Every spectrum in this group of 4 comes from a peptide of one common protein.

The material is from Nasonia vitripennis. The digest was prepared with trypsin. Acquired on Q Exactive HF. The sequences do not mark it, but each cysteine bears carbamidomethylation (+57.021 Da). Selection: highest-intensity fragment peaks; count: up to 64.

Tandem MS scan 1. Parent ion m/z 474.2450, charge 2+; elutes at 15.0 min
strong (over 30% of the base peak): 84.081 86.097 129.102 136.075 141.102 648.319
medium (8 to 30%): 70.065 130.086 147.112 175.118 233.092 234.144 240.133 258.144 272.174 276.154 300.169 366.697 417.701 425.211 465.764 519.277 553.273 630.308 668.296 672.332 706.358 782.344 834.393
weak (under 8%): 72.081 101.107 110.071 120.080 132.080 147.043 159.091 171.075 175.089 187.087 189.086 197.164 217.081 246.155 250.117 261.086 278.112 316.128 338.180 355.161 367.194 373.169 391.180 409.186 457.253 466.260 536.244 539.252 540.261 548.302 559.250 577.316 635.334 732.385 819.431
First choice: LWEKDEK [0.99]
Ion assignments: 147.112 y1; 276.154 y2; 391.180 y3; 519.277 y4; 648.319 y5; 834.393 y6; 417.701 y6++; 300.169 b2; 672.332 b5; 129.102 y1-H2O; 130.086 y1-NH3; 258.144 y2-H2O; 373.169 y3-H2O; 630.308 y5-H2O; 409.186 y6-NH3++; 272.174 a2; 559.250 int. WEKD; 84.081 immonium K-NH3; 86.097 immonium L/I; 101.107 immonium K; 159.091 immonium W

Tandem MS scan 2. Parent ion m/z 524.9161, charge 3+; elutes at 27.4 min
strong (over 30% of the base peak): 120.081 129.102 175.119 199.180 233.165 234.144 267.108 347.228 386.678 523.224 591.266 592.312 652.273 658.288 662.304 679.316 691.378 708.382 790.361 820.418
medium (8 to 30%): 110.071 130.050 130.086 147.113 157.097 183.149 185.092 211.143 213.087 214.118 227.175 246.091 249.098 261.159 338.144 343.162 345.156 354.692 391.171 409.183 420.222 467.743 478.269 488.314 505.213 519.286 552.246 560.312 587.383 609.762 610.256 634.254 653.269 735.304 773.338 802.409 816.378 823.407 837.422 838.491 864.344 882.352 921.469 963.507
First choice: EHAANETEVNMISK [0.99]
Ion assignments: 147.113 y1; 234.144 y2; 347.228 y3; 478.269 y4; 592.312 y5; 691.378 y6; 820.418 y7; 921.469 y8; 267.108 b2; 338.144 b3; 409.183 b4; 523.224 b5; 652.273 b6; 882.352 b8; 129.102 y1-H2O; 130.086 y1-NH3; 802.409 y7-H2O; 249.098 b2-H2O; 391.171 b4-H2O; 505.213 b5-H2O; 634.254 b6-H2O; 735.304 b7-H2O; 864.344 b8-H2O; 343.162 int. EVN; 345.156 int. VNM; 110.071 immonium H

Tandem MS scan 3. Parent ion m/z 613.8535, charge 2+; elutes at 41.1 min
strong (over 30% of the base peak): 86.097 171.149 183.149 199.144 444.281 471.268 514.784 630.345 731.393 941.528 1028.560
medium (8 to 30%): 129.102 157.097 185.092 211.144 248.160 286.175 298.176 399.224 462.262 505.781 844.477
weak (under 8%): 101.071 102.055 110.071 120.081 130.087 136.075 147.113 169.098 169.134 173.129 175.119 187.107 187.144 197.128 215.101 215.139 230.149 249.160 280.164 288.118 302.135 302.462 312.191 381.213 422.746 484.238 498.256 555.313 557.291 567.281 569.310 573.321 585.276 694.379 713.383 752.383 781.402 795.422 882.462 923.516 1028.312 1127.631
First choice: VVSPITGEPVTK [0.99]
Ion assignments: 147.113 y1; 248.160 y2; 444.281 y4; 573.321 y5; 630.345 y6; 731.393 y7; 844.477 y8; 422.746 y8++; 941.528 y9; 471.268 y9++; 1028.560 y10; 514.784 y10++; 1127.631 y11; 199.144 b2; 286.175 b3; 129.102 y1-H2O; 130.087 y1-NH3; 230.149 y2-H2O; 555.313 y5-H2O; 713.383 y7-H2O; 923.516 y9-H2O; 462.262 y9-H2O++; 505.781 y10-H2O++; 171.149 a2; 157.097 int. SP-CO; 169.098 int. VS-H2O; 169.134 int. PV-CO; 183.149 int. PI-CO; 185.092 int. SP; 187.107 int. VS; 187.144 int. IT-CO; 197.128 int. PV; 211.144 int. PI; 215.139 int. IT; 280.164 int. SPI-H2O; 288.118 int. TGE; 298.176 int. SPI; 312.191 int. PIT; 399.224 int. SPIT; 498.256 int. PITGE; 86.097 immonium L/I; 102.055 immonium E

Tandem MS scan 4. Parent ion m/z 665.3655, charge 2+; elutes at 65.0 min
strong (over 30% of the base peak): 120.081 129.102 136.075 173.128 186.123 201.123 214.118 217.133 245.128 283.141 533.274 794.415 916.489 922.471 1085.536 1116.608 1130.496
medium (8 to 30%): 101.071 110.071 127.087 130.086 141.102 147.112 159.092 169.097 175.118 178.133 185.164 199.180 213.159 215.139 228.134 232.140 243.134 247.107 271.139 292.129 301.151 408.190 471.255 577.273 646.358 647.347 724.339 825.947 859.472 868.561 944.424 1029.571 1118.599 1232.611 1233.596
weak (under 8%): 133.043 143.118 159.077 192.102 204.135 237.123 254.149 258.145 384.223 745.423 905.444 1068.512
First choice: NVSLGNVIPASMK [0.99]
Ion assignments: 147.112 y1; 533.274 y5; 646.358 y6; 745.423 y7; 859.472 y8; 916.489 y9; 1029.571 y10; 1116.608 y11; 214.118 b2; 301.151 b3; 471.255 b5; 129.102 y1-H2O; 130.086 y1-NH3; 283.141 b3-H2O; 186.123 a2; 258.145 int. SLG; 271.139 int. GNV; 384.223 int. LGNV

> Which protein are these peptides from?
Dipeptidyl peptidase 3 (100117644, A0A7M7H393).

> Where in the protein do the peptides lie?
EHAANETEVNMISK (320-333), NVSLGNVIPASMK (459-471), VVSPITGEPVTK (527-538), LWEKDEK (766-772).

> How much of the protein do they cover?
46 of 781 residues, which is 6%.